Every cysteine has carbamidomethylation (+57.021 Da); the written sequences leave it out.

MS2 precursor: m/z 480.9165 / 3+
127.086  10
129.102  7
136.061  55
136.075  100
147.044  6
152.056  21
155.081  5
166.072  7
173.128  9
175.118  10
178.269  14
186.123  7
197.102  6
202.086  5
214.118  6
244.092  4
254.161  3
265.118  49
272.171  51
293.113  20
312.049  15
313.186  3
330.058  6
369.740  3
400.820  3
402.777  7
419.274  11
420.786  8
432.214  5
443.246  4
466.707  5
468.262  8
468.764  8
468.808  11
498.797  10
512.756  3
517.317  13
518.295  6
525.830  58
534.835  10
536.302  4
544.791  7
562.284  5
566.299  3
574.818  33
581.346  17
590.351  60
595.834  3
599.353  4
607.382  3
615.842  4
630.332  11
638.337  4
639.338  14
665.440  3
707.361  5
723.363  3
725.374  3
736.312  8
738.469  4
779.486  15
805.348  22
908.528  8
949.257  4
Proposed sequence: YENVVIKRS[Phospho]PR
ID confidence: 99%
Runners-up: -
Mods: phosphorylation on S9
Molecular formula: C60H102N19O20P
Precursor error: -0.7 ppm
Intensity explained: 58%
Bond coverage: 6 of 10
Explained peaks:
127.086  10 [n/a]
129.102  7 [n/a]
136.061  55 [n/a]
136.075  100 [Y immonium]
147.044  6 [n/a]
152.056  21 [n/a]
155.081  5 [n/a]
166.072  7 [n/a]
173.128  9 [n/a]
175.118  10 [y1]
178.269  14 [n/a]
186.123  7 [internal-NV-CO]
197.102  6 [n/a]
202.086  5 [n/a]
214.118  6 [internal-NV]
244.092  4 [internal-EN]
254.161  3 [y2-H2O]
265.118  49 [a2]
272.171  51 [y2]
293.113  20 [b2]
312.049  15 [n/a]
313.186  3 [internal-NVV]
330.058  6 [n/a]
369.740  3 [y6-H3PO4++]
400.820  3 [n/a]
402.777  7 [n/a]
419.274  11 [y7-H3PO4++]
420.786  8 [n/a]
432.214  5 [n/a]
443.246  4 [n/a]
466.707  5 [n/a]
468.262  8 [y7++]
468.764  8 [y7++ isotope]
468.808  11 [y8-H3PO4++]
498.797  10 [n/a]
512.756  3 [n/a]
517.317  13 [n/a]
518.295  6 [n/a]
525.830  58 [y9-H3PO4++]
534.835  10 [n/a]
536.302  4 [b9-H3PO4++]
544.791  7 [n/a]
562.284  5 [n/a]
566.299  3 [y9-NH3++]
574.818  33 [y9++]
581.346  17 [n/a]
590.351  60 [y10-H3PO4++]
595.834  3 [n/a]
599.353  4 [n/a]
607.382  3 [n/a]
615.842  4 [n/a]
630.332  11 [y10-H2O++]
638.337  4 [n/a]
639.338  14 [y10++]
665.440  3 [n/a]
707.361  5 [n/a]
723.363  3 [y5]
725.374  3 [n/a]
736.312  8 [n/a]
738.469  4 [y6-H3PO4]
779.486  15 [n/a]
805.348  22 [n/a]
908.528  8 [n/a]
949.257  4 [n/a]

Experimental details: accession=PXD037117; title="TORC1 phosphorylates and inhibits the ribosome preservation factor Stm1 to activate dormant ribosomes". The study covers Saccharomyces cerevisiae and Homo sapiens. Experimental condition: extract: phosphopeptides (Fe(III)-IMAC enrichment). Mass spectrometer: Orbitrap Fusion Lumos.